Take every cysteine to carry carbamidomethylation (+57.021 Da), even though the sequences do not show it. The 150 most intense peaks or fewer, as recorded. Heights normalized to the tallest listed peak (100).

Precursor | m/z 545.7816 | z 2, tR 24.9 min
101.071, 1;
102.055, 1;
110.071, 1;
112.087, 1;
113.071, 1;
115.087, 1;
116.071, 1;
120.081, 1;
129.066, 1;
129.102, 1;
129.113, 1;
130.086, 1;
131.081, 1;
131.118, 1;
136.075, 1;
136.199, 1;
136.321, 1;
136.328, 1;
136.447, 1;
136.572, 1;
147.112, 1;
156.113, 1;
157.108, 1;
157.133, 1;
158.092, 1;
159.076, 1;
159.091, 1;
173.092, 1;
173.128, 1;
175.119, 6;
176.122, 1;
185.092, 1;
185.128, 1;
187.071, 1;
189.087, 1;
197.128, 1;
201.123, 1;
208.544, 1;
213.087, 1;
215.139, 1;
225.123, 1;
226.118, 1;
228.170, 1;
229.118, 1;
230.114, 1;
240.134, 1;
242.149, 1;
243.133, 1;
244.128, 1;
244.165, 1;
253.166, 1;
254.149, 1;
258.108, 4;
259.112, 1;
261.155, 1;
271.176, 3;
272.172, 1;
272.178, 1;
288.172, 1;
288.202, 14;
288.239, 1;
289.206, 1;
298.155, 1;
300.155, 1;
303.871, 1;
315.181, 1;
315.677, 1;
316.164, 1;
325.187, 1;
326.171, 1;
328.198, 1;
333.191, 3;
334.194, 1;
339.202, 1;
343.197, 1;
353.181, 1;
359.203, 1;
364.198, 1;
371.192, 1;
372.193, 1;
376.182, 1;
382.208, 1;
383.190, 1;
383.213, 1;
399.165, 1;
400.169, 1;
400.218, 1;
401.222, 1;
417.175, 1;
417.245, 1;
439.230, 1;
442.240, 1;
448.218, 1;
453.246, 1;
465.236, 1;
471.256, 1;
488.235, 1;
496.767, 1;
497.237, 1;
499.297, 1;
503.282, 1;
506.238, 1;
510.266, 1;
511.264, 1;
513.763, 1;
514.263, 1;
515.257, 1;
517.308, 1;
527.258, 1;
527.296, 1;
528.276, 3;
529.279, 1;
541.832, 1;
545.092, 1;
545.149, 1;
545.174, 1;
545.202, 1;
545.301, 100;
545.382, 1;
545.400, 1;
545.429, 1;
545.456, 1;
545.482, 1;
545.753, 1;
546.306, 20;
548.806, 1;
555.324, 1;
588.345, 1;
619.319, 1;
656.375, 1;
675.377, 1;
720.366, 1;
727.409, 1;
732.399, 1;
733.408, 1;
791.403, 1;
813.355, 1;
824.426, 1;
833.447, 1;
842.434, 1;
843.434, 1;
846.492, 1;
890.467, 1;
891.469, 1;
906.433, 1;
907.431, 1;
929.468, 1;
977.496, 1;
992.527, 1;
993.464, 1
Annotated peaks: 175.119 -> y1, 158.092 -> y1-17, 157.133 -> a2, 842.434 -> y8-64, 510.266 -> y9^2, 371.192 -> b4, 906.433 -> y8, 343.197 -> a4, 112.087 -> imm(R-17), 300.155 -> b3, 720.366 -> y6, 157.108 -> y1-18, 185.128 -> b2, 619.319 -> y5, 843.434 -> y8-64 13C, 907.431 -> y8 13C, 727.409 -> y7-64, 791.403 -> y7, 176.122 -> y1 13C, 656.375 -> y6-64, 506.238 -> y4, 272.172 -> y2, 555.324 -> y5-64, 372.193 -> b4 13C, 359.203 -> y3, 129.113 -> imm(R), 442.240 -> y4-64, 353.181 -> b4-18
Peptide: AIDATLM[Oxidation]SPR [confident, 99%]
Modifications: oxidation on M7; Protein match: Teneurin-2 (TENM2, Q9NT68); Position in protein: 1350-1359; Observed mass: 1089.549 Da

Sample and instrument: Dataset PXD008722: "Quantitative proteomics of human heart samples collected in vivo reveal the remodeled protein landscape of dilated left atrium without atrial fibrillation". This one is from Homo sapiens. Recorded for this sample: material: right atrium biopsy; clinical group: mitral valve regurgitation; fraction: 2. For digestion, trypsin was used. Which instrument and fragmentation? Q Exactive and HCD.